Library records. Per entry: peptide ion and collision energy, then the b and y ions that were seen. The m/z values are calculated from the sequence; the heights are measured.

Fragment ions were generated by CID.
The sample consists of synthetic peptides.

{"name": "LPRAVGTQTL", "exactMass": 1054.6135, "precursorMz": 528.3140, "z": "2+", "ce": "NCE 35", "x": [211.144, 233.150, 269.179, 361.208, 367.245, 412.243, 423.246, 438.282, 462.767, 471.772, 519.277, 537.351, 594.372, 618.346, 689.383, 695.420, 823.478, 845.484, 924.526, 942.537], "RelativeIntensity": [1, 16, 1, 3, 3, 7, 1, 4, 42, 13, 100, 16, 4, 2, 2, 10, 35, 2, 3, 1], "label": ["b2", "y2", "b5++", "y3", "b3", "b8++", "y8++", "b4", "b9++", "y9++", "y5", "b5", "b6", "y6", "y7", "b7", "b8", "y8", "b9", "y9"]}

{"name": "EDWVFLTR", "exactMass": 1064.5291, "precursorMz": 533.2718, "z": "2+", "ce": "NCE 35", "x": [175.119, 245.077, 276.167, 318.197, 389.251, 411.237, 431.156, 468.751, 536.319, 635.388, 677.293, 790.377, 821.467, 891.425, 936.494], "RelativeIntensity": [13, 7, 70, 1, 100, 9, 28, 1, 3, 48, 8, 7, 25, 3, 1], "label": ["y1", "b2", "y2", "y5++", "y3", "y6++", "b3", "y7++", "y4", "y5", "b5", "b6", "y6", "b7", "y7"]}

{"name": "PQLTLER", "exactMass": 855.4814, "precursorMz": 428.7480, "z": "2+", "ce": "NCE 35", "x": [175.119, 226.119, 259.650, 304.162, 316.192, 339.203, 380.222, 417.246, 440.250, 518.293, 553.334, 631.377, 682.377, 759.436], "RelativeIntensity": [6, 45, 1, 3, 1, 14, 2, 7, 2, 32, 1, 100, 4, 16], "label": ["y1", "b2", "y4++", "y2", "y5++", "b3", "y6++", "y3", "b4", "y4", "b5", "y5", "b6", "y6"]}

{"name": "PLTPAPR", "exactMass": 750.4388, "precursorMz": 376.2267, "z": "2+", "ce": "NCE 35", "x": [175.119, 211.144, 220.634, 271.158, 272.172, 312.192, 327.700, 343.209, 409.245, 440.262, 480.282, 541.309, 577.334, 654.393], "RelativeIntensity": [1, 42, 1, 5, 2, 61, 1, 2, 1, 87, 1, 100, 1, 6], "label": ["y1", "b2", "y4++", "y5++", "y2", "b3", "y6++", "y3", "b4", "y4", "b5", "y5", "b6", "y6"]}

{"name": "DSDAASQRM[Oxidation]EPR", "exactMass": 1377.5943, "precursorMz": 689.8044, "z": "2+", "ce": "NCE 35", "x": [203.066, 272.172, 318.093, 389.130, 401.214, 416.183, 460.167, 460.224, 495.743, 531.261, 547.199, 548.250, 554.222, 588.775, 602.749, 632.291, 675.258, 831.359, 832.409, 919.441, 978.395, 990.479, 1107.437, 1204.490], "RelativeIntensity": [1, 64, 1, 1, 2, 1, 2, 2, 1, 85, 2, 2, 1, 3, 1, 100, 4, 3, 1, 1, 2, 1, 54, 2], "label": ["b2", "y2", "b3", "b4", "y3", "b8++", "b5", "y7++", "y8++", "y9++", "b6", "y4", "b10++", "y10++", "b11++", "y11++", "b7", "b8", "y6", "y7", "b9", "y8", "b10", "b11"]}

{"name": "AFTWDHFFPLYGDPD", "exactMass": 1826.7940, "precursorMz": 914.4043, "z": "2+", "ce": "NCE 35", "x": [346.124, 403.146, 453.201, 506.240, 526.735, 566.209, 604.275, 621.267, 661.788, 679.293, 713.335, 741.846, 758.326, 776.346, 799.359, 805.352, 847.886, 878.886, 905.394, 923.415, 1052.463, 1070.483, 1149.515, 1207.542, 1262.599, 1322.569, 1425.663, 1482.684, 1508.648, 1597.711, 1609.696], "RelativeIntensity": [3, 11, 2, 1, 4, 21, 3, 2, 1, 3, 16, 5, 6, 99, 25, 4, 43, 30, 24, 2, 100, 2, 1, 6, 34, 1, 51, 5, 1, 53, 1], "label": ["y3", "y4", "b7++", "b4", "b8++", "y5", "y10++", "b5", "y11++", "y6", "b11++", "b12++", "b6", "y7", "b13++", "y13++", "b14++", "y14++", "b7", "y8", "b8", "y9", "b9", "y10", "b10", "y11", "b11", "b12", "y12", "b13", "y13"]}

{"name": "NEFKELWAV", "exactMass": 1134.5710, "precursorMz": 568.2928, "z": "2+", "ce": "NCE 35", "x": [189.123, 244.093, 260.132, 373.216, 375.203, 381.195, 391.161, 446.750, 474.235, 488.287, 509.753, 511.271, 519.256, 617.329, 648.299, 745.424, 761.383, 892.493, 947.462, 1018.499, 1021.535], "RelativeIntensity": [8, 13, 1, 1, 11, 1, 10, 1, 9, 1, 100, 4, 2, 2, 2, 10, 20, 40, 27, 10, 1], "label": ["y2", "b2", "b4++", "y6++", "y3", "b6++", "b3", "y7++", "b7++", "y4", "b8++", "y8++", "b4", "y5", "b5", "y6", "b6", "y7", "b7", "b8", "y8"]}

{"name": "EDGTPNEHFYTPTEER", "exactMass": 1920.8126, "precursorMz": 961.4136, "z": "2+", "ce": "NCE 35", "x": [304.162, 403.146, 433.204, 440.675, 500.199, 514.209, 534.252, 590.275, 595.741, 614.242, 631.305, 646.265, 654.796, 711.818, 732.352, 743.284, 745.315, 760.344, 809.836, 810.868, 839.379, 874.358, 880.343, 895.416, 896.892, 1027.412, 1042.484, 1179.543, 1190.475, 1291.523, 1308.585, 1388.575, 1422.628, 1489.623, 1519.681, 1618.666, 1677.750, 1747.708], "RelativeIntensity": [3, 1, 1, 1, 1, 1, 1, 3, 1, 3, 48, 1, 1, 2, 32, 3, 1, 84, 1, 8, 100, 1, 12, 39, 19, 11, 36, 24, 11, 16, 6, 1, 2, 1, 8, 5, 1, 2], "label": ["y2", "b4", "y3", "b8++", "b5", "b9++", "y4", "y9++", "b10++", "b6", "y5", "b11++", "y10++", "y11++", "y6", "b7", "b13++", "y12++", "b14++", "y13++", "y14++", "b15++", "b8", "y7", "y15++", "b9", "y8", "y9", "b10", "b11", "y10", "b12", "y11", "b13", "y12", "b14", "y14", "b15"]}

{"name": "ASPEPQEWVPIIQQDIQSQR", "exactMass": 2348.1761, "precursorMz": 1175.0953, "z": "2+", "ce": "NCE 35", "x": [385.172, 390.210, 482.225, 518.268, 610.283, 631.352, 663.362, 739.326, 746.379, 870.457, 874.438, 925.405, 934.487, 1002.496, 1024.473, 1047.534, 1115.580, 1121.526, 1139.577, 1228.664, 1234.610, 1325.717, 1347.694, 1424.786, 1475.753, 1603.812, 1610.865, 1718.838, 1739.907, 1831.922, 1867.966, 1959.981, 1965.019], "RelativeIntensity": [1, 2, 1, 3, 1, 3, 1, 2, 3, 1, 5, 6, 1, 16, 43, 1, 11, 1, 2, 1, 4, 100, 8, 15, 2, 1, 6, 1, 2, 2, 1, 1, 1], "label": ["b4", "y3", "b5", "y4", "b6", "y5", "y11++", "b7", "y6", "y14++", "y7", "b8", "y15++", "y8", "b9", "y17++", "y9", "b10", "y19++", "y10", "b11", "y11", "b12", "y12", "b13", "b14", "y13", "b15", "y14", "b16", "y15", "b17", "y16"]}

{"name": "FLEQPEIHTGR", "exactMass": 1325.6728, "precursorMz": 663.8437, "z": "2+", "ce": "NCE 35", "x": [232.140, 261.160, 292.169, 333.188, 390.202, 405.217, 469.246, 470.247, 497.753, 518.261, 533.767, 548.277, 583.331, 590.309, 615.314, 712.374, 744.356, 809.426, 857.440, 937.485, 994.499, 1066.528, 1095.547, 1152.568, 1179.612], "RelativeIntensity": [1, 11, 1, 5, 8, 6, 3, 16, 1, 13, 12, 1, 7, 6, 1, 3, 2, 100, 6, 18, 6, 13, 3, 1, 1], "label": ["y2", "b2", "y5++", "y3", "b3", "y7++", "y8++", "y4", "b8++", "b4", "y9++", "b9++", "y5", "y10++", "b5", "y6", "b6", "y7", "b7", "y8", "b8", "y9", "b9", "b10", "y10"]}

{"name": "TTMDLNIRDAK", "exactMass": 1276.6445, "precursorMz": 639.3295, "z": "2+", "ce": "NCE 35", "x": [203.103, 218.150, 333.177, 334.143, 358.706, 415.248, 449.170, 472.762, 473.245, 489.278, 538.282, 562.254, 566.277, 588.806, 602.362, 676.297, 716.405, 789.381, 829.489, 944.516, 945.482, 1060.509, 1075.556, 1131.546], "RelativeIntensity": [4, 26, 5, 3, 1, 11, 14, 7, 2, 15, 47, 1, 3, 15, 15, 2, 28, 4, 43, 22, 14, 100, 19, 23], "label": ["b2", "y2", "y3", "b3", "y6++", "y7++", "b4", "y8++", "b8++", "y4", "y9++", "b5", "b10++", "y10++", "y5", "b6", "y6", "b7", "y7", "y8", "b8", "b9", "y9", "b10"]}

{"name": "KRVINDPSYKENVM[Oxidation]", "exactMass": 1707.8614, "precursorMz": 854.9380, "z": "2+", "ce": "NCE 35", "x": [265.122, 285.203, 379.165, 384.272, 412.243, 492.229, 497.356, 508.207, 537.291, 601.338, 611.399, 636.302, 663.306, 665.859, 722.881, 726.426, 772.415, 799.365, 823.478, 886.398, 910.510, 983.450, 1073.574, 1098.477, 1201.669, 1212.520, 1325.604, 1330.711, 1424.673, 1444.754, 1543.823, 1580.774], "RelativeIntensity": [1, 1, 1, 1, 1, 1, 1, 1, 1, 2, 3, 2, 1, 4, 8, 100, 49, 11, 44, 2, 1, 68, 5, 1, 7, 2, 1, 3, 1, 1, 1, 1], "label": ["y2", "b2", "y3", "b3", "b7++", "y8++", "b4", "y4", "b9++", "b10++", "b5", "y5", "y11++", "b11++", "b12++", "b6", "b13++", "y6", "b7", "y7", "b8", "y8", "b9", "y9", "b10", "y10", "y11", "b11", "y12", "b12", "b13", "y13"]}

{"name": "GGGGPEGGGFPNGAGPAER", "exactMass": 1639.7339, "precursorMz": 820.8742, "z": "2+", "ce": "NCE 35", "x": [229.093, 304.162, 326.146, 375.199, 455.188, 472.251, 512.210, 529.273, 536.762, 565.273, 569.231, 593.784, 600.310, 626.253, 657.331, 658.305, 735.342, 763.853, 771.374, 773.321, 868.427, 870.374, 984.417, 1015.496, 1041.438, 1072.517, 1112.476, 1129.538, 1169.497, 1186.560, 1266.550, 1315.603, 1337.587, 1412.655, 1466.630, 1469.677], "RelativeIntensity": [1, 2, 1, 1, 4, 11, 2, 33, 1, 1, 2, 1, 6, 3, 15, 5, 10, 8, 4, 25, 100, 5, 5, 15, 2, 16, 12, 14, 6, 21, 1, 1, 2, 1, 4, 1], "label": ["b4", "y2", "b5", "y3", "b6", "y4", "b7", "y5", "y11++", "y12++", "b8", "y13++", "y6", "b9", "y7", "y14++", "y16++", "y17++", "y8", "b10", "y9", "b11", "b12", "y10", "b13", "y11", "b14", "y12", "b15", "y13", "b16", "y14", "b17", "y15", "b18", "y16"]}

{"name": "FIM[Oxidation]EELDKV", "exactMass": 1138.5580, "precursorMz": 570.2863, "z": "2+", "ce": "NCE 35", "x": [246.181, 261.160, 361.208, 366.692, 408.195, 440.210, 474.292, 496.752, 511.747, 537.238, 603.335, 666.280, 732.377, 779.364, 879.413, 894.391, 992.497, 1022.486], "RelativeIntensity": [11, 20, 12, 1, 16, 15, 13, 10, 21, 8, 8, 23, 29, 29, 100, 49, 3, 16], "label": ["y2", "b2", "y3", "y6++", "b3", "y7++", "y4", "y8++", "b8++", "b4", "y5", "b5", "y6", "b6", "y7", "b7", "y8", "b8"]}